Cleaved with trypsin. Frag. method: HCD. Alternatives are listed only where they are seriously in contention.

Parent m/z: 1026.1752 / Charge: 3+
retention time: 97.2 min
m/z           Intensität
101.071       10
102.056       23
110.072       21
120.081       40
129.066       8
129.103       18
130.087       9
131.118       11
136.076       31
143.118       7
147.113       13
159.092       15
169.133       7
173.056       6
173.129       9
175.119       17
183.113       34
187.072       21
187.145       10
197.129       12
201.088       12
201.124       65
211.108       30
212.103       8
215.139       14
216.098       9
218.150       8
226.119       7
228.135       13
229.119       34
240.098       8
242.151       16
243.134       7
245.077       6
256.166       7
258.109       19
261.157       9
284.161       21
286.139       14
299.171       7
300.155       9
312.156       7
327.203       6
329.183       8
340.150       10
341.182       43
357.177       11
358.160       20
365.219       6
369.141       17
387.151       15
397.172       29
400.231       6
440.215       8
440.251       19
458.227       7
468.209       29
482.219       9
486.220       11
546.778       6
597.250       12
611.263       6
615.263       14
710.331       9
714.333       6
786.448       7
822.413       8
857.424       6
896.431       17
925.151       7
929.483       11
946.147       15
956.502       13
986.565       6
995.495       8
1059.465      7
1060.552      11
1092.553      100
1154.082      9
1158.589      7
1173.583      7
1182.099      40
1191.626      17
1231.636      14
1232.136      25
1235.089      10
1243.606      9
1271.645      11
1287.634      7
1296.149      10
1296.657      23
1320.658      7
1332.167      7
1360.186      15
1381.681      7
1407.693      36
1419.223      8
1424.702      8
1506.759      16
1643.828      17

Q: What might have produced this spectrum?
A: EVEGAEVGWYVTLHVSEVPVSVVEC(cam)FR
Conf.: secure
Other contenders: n/a

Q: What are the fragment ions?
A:
ion	m/z
y9	1092.553
a2	201.124
y20 2+	1182.099
imm F	120.081
y12	1407.693
b2	229.119
imm Y	136.076
b2-H2O	211.108
b5-H2O	468.209
b4-H2O	397.172
y21 2+ iso1	1232.136
y22 2+ iso1	1296.657
a1	102.056
internal EG	187.072
imm H	110.072
internal PVS	284.161
b3	358.160
internal EGA	258.109
y1	175.119
y7	896.431
y14	1643.828
y10	1191.626
y13	1506.759
y24 2+	1360.186
imm W	159.092
internal EGAE	387.151
b6	615.263
internal TL	215.139
internal VEG	286.139
y21 2+	1231.636
internal AE	201.088
internal VP	197.129
b6-H2O	597.250
y16 2+	929.483
b5	486.220
internal VEGA	357.177
y18 2+	1060.552
internal TL-CO	187.145
y22 2+	1296.149
internal GA-CO	101.071
b3-H2O	340.150
y5	710.331
y3	482.219
internal AEV	300.155
internal GA	129.066
y14 2+	822.413
y8	995.495
internal EGA-H2O	240.098
y25 2+	1424.702
internal VP-CO	169.133
a5	458.227
y20-NH3 2+	1173.583
y11	1320.658
y22-NH3 2+	1287.634
b7	714.333
y4	611.263
y9 2+	546.778

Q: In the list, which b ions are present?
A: b2, b3, b5, b6 and b7.

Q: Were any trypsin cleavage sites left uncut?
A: Count: 0.

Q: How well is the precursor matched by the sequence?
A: The m/z should be 1026.1743 in theory, so the error is +0.8 ppm.